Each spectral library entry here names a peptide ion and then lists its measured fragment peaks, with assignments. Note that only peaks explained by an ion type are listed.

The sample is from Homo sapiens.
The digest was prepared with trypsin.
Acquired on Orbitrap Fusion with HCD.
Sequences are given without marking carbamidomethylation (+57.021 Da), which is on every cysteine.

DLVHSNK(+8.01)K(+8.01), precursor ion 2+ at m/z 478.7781
137.116 42 y1-H2O
155.128 20 y1
201.123 100 a2
229.119 58 b2
315.189 39 y5++
364.723 18 y6++
469.771 16 precursor-H2O++
492.309 50 y4
611.362 15 y5-H2O
629.367 84 y5
728.440 42 y6
802.423 13 b7
ID confidence: 98%

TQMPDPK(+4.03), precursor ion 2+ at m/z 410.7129
133.127 17 y1-H2O
134.111 4 y1-NH3
151.138 15 y1
202.119 3 a2
212.103 4 b2-H2O
213.086 14 b2-NH3
229.100 2 MP internal
230.114 60 b2
230.180 17 y2-H2O
248.191 100 y2
344.127 20 b3-NH3
361.154 6 b3
363.215 3 y3
460.269 10 y4
591.316 15 y5
ID confidence: 99%